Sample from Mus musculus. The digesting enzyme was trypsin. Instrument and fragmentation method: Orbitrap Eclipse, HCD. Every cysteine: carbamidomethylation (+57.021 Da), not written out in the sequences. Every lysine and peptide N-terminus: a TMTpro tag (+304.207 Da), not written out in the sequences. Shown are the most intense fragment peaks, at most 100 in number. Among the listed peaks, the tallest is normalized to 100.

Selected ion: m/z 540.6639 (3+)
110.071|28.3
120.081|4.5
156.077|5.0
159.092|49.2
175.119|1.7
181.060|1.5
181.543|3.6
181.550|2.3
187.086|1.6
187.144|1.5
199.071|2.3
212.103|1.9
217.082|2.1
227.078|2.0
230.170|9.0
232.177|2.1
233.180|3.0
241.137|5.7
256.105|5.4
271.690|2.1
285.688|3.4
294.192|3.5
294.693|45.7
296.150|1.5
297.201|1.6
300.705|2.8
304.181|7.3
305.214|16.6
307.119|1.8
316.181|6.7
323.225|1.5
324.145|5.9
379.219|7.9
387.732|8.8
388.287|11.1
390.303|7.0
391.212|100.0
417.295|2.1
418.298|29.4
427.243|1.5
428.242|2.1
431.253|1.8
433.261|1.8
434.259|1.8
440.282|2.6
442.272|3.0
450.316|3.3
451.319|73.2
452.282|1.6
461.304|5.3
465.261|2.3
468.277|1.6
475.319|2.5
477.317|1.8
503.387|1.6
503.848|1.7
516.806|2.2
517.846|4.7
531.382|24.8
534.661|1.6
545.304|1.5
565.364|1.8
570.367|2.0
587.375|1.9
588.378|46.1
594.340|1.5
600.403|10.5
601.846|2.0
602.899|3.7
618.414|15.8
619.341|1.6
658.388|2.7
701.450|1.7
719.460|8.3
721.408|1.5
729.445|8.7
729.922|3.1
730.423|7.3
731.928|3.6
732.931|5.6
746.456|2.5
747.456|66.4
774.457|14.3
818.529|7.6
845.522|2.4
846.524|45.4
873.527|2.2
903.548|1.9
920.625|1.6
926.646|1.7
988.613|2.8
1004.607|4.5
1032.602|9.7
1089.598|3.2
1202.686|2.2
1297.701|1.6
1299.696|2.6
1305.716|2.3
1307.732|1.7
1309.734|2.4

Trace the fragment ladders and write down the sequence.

Precursor neutral mass is 1618.970 Da (m/z 540.6639, charge state 3+).

The y-ion series, read from the C-terminus, with a start of 19.018 (water plus a proton):
y1 451.319: +432.301 = K(+304.21)
y2 588.378: +137.059 = H
y3 774.457: +186.079 = W
y4 873.527: +99.070 = V
y6 1089.598: +216.071 = a gap (could be D + T, or E + S, in either order)
y7 1202.686: +113.088 = L/I
MH+ - last y ion: 417.29 = L/I with the terminal +304.21

b series, read from the N-terminus, beginning at a proton (1.007):
b1 418.298: +417.291 = L/I with the terminal +304.21
b2 531.382: +113.084 = L/I
b3 618.414: +87.032 = S
b4 747.456: +129.042 = E
b5 846.524: +99.068 = V
b6 1032.602: +186.078 = W
Between the last b ion and the whole peptide (MH+ - H2O): 569.36 = a gap (could be H + K(+304.21), in either order)

Peptide matched to the spectrum: LISEVWHK, computed mass 1618.969 Da. The steps do not tell L from I, so the letters chosen there are not shown by the ladders.

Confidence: confident
Fragment ions:
| m/z | ion |
|---|---|
| 451.319 | y1 |
| 588.378 | y2 |
| 294.693 | y2^2 |
| 774.457 | y3 |
| 387.732 | y3^2 |
| 873.527 | y4 |
| 1089.598 | y6 |
| 545.304 | y6^2 |
| 1202.686 | y7 |
| 601.846 | y7^2 |
| 418.298 | b1 |
| 531.382 | b2 |
| 618.414 | b3 |
| 747.456 | b4 |
| 846.524 | b5 |
| 1032.602 | b6 |
| 570.367 | y2-H2O |
| 379.219 | y3-NH3^2 |
| 600.403 | b3-H2O |
| 729.445 | b4-H2O |
| 390.303 | a1 |
| 503.387 | a2 |
| 719.460 | a4 |
| 818.529 | a5 |
| 1004.607 | a6 |
| 534.661 | parent-H2O^3 |
| 199.071 | internal-SE-H2O |
| 217.082 | internal-SE |
| 296.150 | internal-WH-CO |
| 324.145 | internal-WH |
| 110.071 | imm. H |
| 159.092 | imm. W |
| 305.214 | tag ion |